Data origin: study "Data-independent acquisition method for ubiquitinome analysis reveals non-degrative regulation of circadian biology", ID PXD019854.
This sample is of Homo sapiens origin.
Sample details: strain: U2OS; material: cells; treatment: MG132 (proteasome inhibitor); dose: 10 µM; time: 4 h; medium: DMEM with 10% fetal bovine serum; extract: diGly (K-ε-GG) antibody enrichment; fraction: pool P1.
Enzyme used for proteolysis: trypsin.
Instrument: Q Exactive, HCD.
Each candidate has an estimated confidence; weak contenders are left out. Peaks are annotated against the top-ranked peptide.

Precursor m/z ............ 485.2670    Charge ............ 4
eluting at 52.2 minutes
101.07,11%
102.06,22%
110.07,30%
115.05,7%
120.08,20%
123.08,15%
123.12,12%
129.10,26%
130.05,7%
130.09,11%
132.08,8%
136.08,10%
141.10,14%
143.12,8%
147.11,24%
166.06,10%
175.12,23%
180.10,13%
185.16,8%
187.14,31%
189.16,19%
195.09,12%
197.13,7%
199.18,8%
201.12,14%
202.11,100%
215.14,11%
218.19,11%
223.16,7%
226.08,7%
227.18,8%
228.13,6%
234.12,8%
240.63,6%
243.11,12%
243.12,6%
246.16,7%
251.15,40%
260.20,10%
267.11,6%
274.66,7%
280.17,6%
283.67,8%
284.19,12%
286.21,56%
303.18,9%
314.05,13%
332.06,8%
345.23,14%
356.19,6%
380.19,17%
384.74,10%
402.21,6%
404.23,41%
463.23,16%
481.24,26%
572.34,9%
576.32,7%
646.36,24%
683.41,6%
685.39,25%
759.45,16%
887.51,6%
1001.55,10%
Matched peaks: [(175.12, "y1"), (303.18, "y2"), (404.23, "y3"), (646.36, "y4"), (759.45, "y5"), (887.51, "y6"), (1001.55, "y7"), (251.15, "b2"), (380.19, "b3"), (481.24, "b4"), (463.23, "b4-H2O"), (576.32, "b5-H2O"), (223.16, "a2"), (356.19, "internal INQ"), (101.07, "imm Q"), (102.06, "imm E"), (110.07, "imm H")]
Peptide call: IHETIETINQLK[GG]TQR (0.99)
PTMs: a diglycine remnant of ubiquitin on K12; Calculated mass: 1937.0330 Da; Precursor mass error: +3.0 ppm; Intensity explained: 32%; Cleavages seen: 10 of 14; Protein match: SWI/SNF-related matrix-associated actin-dependent regulator of chromatin subfamily D member 1 (SMARCD1, Q96GM5); Species: Homo sapiens; Residues whose order the peaks leave open: I1-H2, I5-I8